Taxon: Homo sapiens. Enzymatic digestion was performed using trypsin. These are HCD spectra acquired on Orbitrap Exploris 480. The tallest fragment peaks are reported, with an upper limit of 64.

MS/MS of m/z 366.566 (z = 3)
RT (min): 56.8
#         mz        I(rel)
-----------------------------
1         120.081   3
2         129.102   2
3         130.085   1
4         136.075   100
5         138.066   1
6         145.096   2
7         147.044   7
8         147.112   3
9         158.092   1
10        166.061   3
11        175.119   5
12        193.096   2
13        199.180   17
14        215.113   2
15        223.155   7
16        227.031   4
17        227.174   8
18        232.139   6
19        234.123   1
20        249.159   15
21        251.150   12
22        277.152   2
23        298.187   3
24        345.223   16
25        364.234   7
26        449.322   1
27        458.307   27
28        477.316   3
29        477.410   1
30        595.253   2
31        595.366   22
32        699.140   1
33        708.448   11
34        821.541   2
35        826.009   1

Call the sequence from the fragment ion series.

For the precursor at m/z 366.566 in charge state 3+, the neutral mass is 1096.676 Da.

Reading the y ions from the C-terminus, with water plus a proton (19.018) as the start:
y1 175.119: +156.101 = R
y2 232.139: +57.020 = G
y3 345.223: +113.084 = L/I
y4 458.307: +113.084 = L/I
y5 595.366: +137.059 = H
y6 708.448: +113.082 = L/I
Final y -> MH+: 389.24 = a gap (residues unknown)

These singly charged ions give only part of the sequence: [gap 389.24]LHLLGR. Mass does not tell L from I, so L stands for either.

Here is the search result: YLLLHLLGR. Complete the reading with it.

389.24 Da is YLL, whose residues add up to 389.231.
The whole peptide comes to 1096.676 Da, against 1096.676 measured.

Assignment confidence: 99%
Assignments: 175.119 [y1] | 232.139 [y2] | 345.223 [y3] | 458.307 [y4] | 595.366 [y5] | 298.187 [y5^2+] | 708.448 [y6] | 277.152 [b2] | 158.092 [y1-17] | 215.113 [y2-17] | 249.159 [a2] | 199.180 [int(LL-28)] | 223.155 [int(LH-28)] | 227.174 [int(LL)] | 251.150 [int(LH)] | 364.234 [int(LLH)] | 477.316 [int(LLLH)] | 136.075 [imm. Y]